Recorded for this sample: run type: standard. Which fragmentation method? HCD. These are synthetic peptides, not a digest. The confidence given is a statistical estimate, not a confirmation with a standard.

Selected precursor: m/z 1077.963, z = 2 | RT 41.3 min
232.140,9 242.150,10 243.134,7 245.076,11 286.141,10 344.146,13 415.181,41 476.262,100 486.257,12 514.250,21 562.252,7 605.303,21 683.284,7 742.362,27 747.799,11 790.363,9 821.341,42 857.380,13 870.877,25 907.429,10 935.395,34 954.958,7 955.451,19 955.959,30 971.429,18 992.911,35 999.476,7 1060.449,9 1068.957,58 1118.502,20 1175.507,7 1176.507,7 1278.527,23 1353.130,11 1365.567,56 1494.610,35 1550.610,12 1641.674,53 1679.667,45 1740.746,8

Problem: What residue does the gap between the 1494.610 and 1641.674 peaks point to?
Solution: Subtraction gives 147.064, which matches the residue mass of phenylalanine (F) (147.068).

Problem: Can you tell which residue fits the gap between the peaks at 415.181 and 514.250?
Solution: gap=99.069; residue=valine (V); residue mass=99.068

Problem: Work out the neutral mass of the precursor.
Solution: 2153.911 Da, calculated as (m/z − 1.00728) × 2.

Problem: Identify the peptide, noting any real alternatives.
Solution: AVDEVFESC[Carbamidomethyl]FNDHEPFGR
Match probability: 0.99

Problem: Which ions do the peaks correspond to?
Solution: 232.140 -> y2; 245.076 -> DE internal; 286.141 -> b3; 344.146 -> VDE internal; 415.181 -> b4; 476.262 -> y4; 486.257 -> a5; 514.250 -> b5; 605.303 -> y5; 683.284 -> y11++; 742.362 -> y6; 747.799 -> y12++; 790.363 -> b7; 821.341 -> y13++; 857.380 -> y7; 870.877 -> y14++; 935.395 -> y15++; 971.429 -> y8; 992.911 -> y16++; 1068.957 -> prec-H2O++; 1118.502 -> y9; 1278.527 -> y10; 1365.567 -> y11; 1494.610 -> y12; 1550.610 -> b13; 1641.674 -> y13; 1679.667 -> b14; 1740.746 -> y14

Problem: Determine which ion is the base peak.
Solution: Identity of m/z 476.262: y4 - the last 4 residues (PFGR), charge 1+.